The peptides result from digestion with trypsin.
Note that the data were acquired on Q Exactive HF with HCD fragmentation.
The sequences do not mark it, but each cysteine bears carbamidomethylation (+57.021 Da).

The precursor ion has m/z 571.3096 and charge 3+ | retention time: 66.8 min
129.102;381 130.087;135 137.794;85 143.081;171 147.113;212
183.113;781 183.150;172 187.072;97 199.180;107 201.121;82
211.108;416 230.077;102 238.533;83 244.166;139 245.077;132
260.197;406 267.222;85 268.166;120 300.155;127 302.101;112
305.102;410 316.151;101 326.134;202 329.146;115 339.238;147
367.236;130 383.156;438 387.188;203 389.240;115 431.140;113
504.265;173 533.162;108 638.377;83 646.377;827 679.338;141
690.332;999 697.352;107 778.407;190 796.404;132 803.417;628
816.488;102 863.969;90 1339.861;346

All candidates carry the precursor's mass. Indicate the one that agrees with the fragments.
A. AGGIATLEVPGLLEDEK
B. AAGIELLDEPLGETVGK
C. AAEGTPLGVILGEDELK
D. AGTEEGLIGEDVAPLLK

Candidate C. Per candidate, the matched b and y ions number 2 for A, 2 for B, 9 for C and 2 for D.

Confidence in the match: very high, 99%
Interpreted peaks: y1-18 = 129.10, y1-17 = 130.09, b2 = 143.08, y1 = 147.11, y2 = 260.20, PLG internal = 268.17, LGE internal = 300.16, GED internal = 302.10, b4 = 329.15, PLGV internal = 367.24, y3 = 389.24, GEDE internal = 431.14, y4 = 504.27, b8-18 = 679.34, y6 = 690.33, b8 = 697.35, b9-18 = 778.41, y7 = 803.42